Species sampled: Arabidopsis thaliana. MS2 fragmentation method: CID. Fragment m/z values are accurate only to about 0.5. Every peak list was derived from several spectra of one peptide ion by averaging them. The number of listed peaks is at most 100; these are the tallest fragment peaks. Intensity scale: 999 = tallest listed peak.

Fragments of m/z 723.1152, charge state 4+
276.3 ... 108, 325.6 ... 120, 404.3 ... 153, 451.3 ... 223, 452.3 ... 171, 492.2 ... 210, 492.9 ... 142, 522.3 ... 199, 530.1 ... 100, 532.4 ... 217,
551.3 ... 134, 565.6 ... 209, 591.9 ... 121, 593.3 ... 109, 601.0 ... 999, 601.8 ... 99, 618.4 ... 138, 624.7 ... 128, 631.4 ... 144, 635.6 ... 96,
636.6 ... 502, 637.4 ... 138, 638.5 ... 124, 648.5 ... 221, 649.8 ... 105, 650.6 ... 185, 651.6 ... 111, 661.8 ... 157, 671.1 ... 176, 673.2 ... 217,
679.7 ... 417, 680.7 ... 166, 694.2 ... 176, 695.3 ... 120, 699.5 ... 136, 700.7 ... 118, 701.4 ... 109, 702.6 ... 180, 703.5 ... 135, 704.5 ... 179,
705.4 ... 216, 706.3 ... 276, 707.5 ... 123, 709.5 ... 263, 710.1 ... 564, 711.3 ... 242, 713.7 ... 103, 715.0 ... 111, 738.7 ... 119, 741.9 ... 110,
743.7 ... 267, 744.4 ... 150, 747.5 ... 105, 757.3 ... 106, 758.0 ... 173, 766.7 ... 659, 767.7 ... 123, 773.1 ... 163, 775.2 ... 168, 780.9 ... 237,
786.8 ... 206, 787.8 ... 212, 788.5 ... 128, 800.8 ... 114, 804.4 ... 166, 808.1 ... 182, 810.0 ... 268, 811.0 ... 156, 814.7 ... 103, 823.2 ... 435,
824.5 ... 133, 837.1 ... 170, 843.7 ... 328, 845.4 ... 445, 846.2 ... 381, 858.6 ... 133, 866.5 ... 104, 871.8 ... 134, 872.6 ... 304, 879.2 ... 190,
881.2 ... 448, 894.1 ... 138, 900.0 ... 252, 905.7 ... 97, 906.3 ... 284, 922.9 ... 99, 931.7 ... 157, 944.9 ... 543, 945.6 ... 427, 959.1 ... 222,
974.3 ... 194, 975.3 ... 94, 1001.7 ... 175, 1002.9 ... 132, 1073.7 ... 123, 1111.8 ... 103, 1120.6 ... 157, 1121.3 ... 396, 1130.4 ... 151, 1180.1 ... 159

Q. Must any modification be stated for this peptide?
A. Yes - an iTRAQ 8-plex tag on the N-terminus and oxidation on M1.

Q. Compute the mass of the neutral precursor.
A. Taking the proton mass 1.00728 off the m/z and then multiplying by 4 gives 2888.432 Da.

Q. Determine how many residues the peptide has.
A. Its length is 25 residues.

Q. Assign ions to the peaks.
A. y2 276.3 | y3 404.3 | y4 532.4 | y5 631.4 | y6 744.4 | y13²⁺ 702.6 | y15²⁺ 766.7 | y16²⁺ 810.0 | y17²⁺ 845.4 | y18²⁺ 881.2 | y22²⁺ 1120.6 | b2 551.3 | b8²⁺ 601.0 | b9²⁺ 636.6 | b14²⁺ 808.1 | b15²⁺ 843.7 | b16²⁺ 879.2 | b19²⁺ 1073.7 | y19²⁺ or b17²⁺ 944.9

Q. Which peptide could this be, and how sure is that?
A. (itraq8)-M(ox)VVSTYQAASGAGAAAMEELVQQTR [99%]

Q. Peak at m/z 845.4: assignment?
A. Assignment for m/z 845.4: y17²⁺, i.e. the last 17 residues (ASGAGAAAMEELVQQTR), charge 2+.